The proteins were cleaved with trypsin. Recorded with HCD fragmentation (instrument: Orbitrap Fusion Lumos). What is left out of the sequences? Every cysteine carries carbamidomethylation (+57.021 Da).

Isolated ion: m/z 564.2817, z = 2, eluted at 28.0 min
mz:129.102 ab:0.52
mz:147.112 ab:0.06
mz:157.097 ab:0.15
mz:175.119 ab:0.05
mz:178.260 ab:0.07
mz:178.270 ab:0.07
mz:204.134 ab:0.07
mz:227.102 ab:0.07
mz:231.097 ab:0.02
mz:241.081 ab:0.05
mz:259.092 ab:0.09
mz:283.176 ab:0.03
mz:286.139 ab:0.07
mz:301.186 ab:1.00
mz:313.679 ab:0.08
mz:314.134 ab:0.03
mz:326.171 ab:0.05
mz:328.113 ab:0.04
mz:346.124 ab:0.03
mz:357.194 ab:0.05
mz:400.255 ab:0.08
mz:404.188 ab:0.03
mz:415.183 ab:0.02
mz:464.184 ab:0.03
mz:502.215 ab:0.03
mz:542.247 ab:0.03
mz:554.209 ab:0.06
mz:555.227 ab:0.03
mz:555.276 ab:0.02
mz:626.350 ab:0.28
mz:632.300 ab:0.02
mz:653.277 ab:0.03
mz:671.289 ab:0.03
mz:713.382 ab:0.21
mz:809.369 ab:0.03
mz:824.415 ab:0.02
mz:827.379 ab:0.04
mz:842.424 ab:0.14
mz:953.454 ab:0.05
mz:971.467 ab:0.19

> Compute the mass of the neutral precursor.
1126.549 Da, which is the difference m/z − 1.00728 multiplied by 2.

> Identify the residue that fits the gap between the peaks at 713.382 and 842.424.
The residue matching the gap of 129.042 is glutamate (E), residue mass 129.043.

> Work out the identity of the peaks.
147.112 = y1; 204.134 = y2; 301.186 = y3; 400.255 = y4; 626.350 = y6; 313.679 = y6++; 713.382 = y7; 357.194 = y7++; 842.424 = y8; 971.467 = y9; 157.097 = b2; 286.139 = b3; 415.183 = b4; 502.215 = b5; 827.379 = b8; 283.176 = y3-H2O; 824.415 = y8-H2O; 953.454 = y9-H2O; 809.369 = b8-H2O; 129.102 = a2; 555.276 = parent-H2O++; 227.102 = PE internal; 231.097 = EE-CO internal; 241.081 = EE-H2O internal; 259.092 = EE internal; 314.134 = ESP internal; 326.171 = PEV internal; 328.113 = EES-H2O internal; 346.124 = EES internal

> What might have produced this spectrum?
GVEESPEVPGK (prob. 99%)

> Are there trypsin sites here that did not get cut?
The peptide contains none.